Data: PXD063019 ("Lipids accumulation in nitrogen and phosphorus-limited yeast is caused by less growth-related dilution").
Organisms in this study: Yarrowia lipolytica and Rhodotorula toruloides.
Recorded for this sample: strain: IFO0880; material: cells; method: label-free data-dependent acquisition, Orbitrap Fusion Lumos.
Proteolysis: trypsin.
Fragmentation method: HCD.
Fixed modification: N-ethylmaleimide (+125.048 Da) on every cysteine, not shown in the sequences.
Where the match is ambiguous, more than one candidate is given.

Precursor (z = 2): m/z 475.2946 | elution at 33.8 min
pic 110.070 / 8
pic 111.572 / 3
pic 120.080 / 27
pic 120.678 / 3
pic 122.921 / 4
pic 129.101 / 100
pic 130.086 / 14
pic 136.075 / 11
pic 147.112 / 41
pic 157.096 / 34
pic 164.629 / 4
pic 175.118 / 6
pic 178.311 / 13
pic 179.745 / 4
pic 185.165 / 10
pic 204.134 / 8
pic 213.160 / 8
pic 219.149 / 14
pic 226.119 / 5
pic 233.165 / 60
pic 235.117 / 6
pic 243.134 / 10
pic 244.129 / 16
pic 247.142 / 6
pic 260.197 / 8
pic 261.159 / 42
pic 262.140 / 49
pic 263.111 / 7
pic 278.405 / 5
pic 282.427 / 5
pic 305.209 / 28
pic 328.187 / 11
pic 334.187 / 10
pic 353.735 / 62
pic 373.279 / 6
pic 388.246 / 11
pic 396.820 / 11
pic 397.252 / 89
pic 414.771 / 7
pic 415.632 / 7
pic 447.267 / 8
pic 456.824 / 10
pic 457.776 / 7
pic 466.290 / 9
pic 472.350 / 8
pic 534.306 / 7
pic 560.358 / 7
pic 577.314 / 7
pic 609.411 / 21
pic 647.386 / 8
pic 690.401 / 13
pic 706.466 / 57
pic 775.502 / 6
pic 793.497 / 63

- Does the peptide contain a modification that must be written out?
  Nope.

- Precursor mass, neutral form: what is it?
  Applying (m/z − 1.00728) × 2 yields 948.575 Da.

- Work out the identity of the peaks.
  m/z 147.112: y1 +K
m/z 260.197: y2 +I
m/z 373.279: y3 +I
m/z 472.350: y4 +V
m/z 609.411: y5 +H
m/z 305.209: y5++
m/z 706.466: y6 +P
m/z 353.735: y6++
m/z 793.497: y7 +S
m/z 397.252: y7++
m/z 157.096: b2 +GV
m/z 244.129: b3 +S
m/z 577.314: b6 +PHV
m/z 690.401: b7 +I
m/z 130.086: y1-NH3
m/z 388.246: y7-H2O++
m/z 226.119: b3-H2O
m/z 129.101: a2
m/z 466.290: p-H2O++
m/z 185.165: internal-VI-CO
m/z 213.160: internal-VI
m/z 235.117: internal-PH
m/z 334.187: internal-PHV
m/z 560.358: internal-PHVII
m/z 110.070: immonium H

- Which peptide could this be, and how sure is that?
  GVSPHVIIK [0.99]

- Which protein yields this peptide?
  T-complex protein 1 subunit eta (RHTO0S_23e01090g, A0A061BGP6, Rhodotorula toruloides), residues 122 to 130 (other genes whose proteins hold it: 2).

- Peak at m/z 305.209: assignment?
  At m/z 305.209 the ion is y5++, which denotes the last 5 residues (HVIIK), charge 2+.